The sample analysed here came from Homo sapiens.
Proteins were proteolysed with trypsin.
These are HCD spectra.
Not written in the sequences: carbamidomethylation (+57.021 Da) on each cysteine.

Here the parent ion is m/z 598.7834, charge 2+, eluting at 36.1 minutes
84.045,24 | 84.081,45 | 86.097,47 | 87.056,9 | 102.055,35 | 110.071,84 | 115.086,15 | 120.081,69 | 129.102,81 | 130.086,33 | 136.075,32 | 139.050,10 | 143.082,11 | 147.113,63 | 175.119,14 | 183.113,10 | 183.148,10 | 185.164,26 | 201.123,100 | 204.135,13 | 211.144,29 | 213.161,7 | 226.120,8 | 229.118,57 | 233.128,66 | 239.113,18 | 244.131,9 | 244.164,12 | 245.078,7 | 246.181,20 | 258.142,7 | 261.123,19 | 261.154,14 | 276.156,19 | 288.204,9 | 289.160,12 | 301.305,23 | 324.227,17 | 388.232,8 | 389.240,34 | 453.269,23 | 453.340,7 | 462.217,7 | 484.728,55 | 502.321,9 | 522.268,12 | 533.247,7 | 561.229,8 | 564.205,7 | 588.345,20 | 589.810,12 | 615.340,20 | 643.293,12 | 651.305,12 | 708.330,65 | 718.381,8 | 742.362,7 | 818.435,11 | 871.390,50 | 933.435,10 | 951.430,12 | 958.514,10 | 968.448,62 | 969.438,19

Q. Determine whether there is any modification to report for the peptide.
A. No reportable modification.

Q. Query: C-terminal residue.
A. K, that is, lysine.

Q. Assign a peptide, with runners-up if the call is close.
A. VEPYGENFNK (confidence 99%)

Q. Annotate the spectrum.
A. {"84.045": "E-H2O immonium", "84.081": "K-NH3 immonium", "87.056": "N immonium", "102.055": "E immonium", "120.081": "F immonium", "129.102": "y1-H2O+", "130.086": "y1-NH3+", "136.075": "Y immonium", "147.113": "y1+", "201.123": "a2+", "229.118": "b2+", "233.128": "internal PY-CO", "244.131": "y2-NH3+", "261.123": "internal PY", "261.154": "y2+", "484.728": "y8++", "522.268": "y4+", "561.229": "internal PYGEN", "651.305": "y5+", "708.330": "y6+", "871.390": "y7+", "951.430": "y8-NH3+", "968.448": "y8+"}

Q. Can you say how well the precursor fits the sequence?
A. Calculated m/z 598.7828 implies an error of +1.1 ppm.